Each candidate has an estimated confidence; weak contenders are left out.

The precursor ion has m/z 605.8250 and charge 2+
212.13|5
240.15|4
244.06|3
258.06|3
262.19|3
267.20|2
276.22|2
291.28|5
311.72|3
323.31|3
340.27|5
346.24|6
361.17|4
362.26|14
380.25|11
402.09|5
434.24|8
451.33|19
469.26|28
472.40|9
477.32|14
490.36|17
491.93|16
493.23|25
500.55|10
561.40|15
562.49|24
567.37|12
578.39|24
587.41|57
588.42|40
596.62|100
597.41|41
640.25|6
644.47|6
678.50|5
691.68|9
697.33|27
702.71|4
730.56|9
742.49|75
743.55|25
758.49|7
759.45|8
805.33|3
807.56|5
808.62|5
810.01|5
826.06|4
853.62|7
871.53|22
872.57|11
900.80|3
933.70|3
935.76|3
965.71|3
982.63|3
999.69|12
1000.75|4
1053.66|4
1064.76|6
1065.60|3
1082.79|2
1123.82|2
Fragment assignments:
y2 276.22
y6 742.49
y7 871.53
y8 999.69
y8++ 500.55
b2 212.13
b3 340.27
b4 469.26
b7 807.56
b9 1064.76
y7-H2O 853.62
y8-NH3 982.63
b4-H2O 451.33
precursor-H2O++ 596.62
y6 isotope 743.55
y7 isotope 872.57
y8 isotope 1000.75
b9 isotope 1065.60
Top candidate: PNKEPQIQEK
Confidence: 0.99
Elemental formula: C52H87N15O18; Calculated monoisotopic mass: 1209.6354 Da; Matched intensity: 41%; Backbone bonds with an ion: 6 of 9; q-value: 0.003; From protein: Isoleucine--tRNA ligase (ileS, A6QG93); Protein positions: 21-30; Species: Staphylococcus aureus; Specificity: one end was not made by the enzyme; Order taken from the database: P1-N2, P5-I7

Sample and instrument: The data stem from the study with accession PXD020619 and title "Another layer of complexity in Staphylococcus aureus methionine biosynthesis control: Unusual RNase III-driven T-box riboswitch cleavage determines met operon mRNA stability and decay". In terms of species, the sample is from Staphylococcus aureus subsp. aureus str. Newman. The study examines how a T-box riboswitch and RNase III/RNase J-mediated RNA decay control the methionine biosynthesis operon metICFE-mdh in Staphylococcus aureus. For proteomics, bacteria grown in chemically defined medium without methionine were given methionine and sampled over time, both for label-free protein quantification and for protein half-life determination by a SILAC-style heavy/light arginine and lysine medium switch. The sample: strain: Newman; material: cells; medium: chemically defined medium without methionine; treatment: methionine addition after methionine deprivation; dose: 10 mM methionine. Protein cleavage by trypsin. Fragment masses are of low resolution, good to about 0.5 m/z.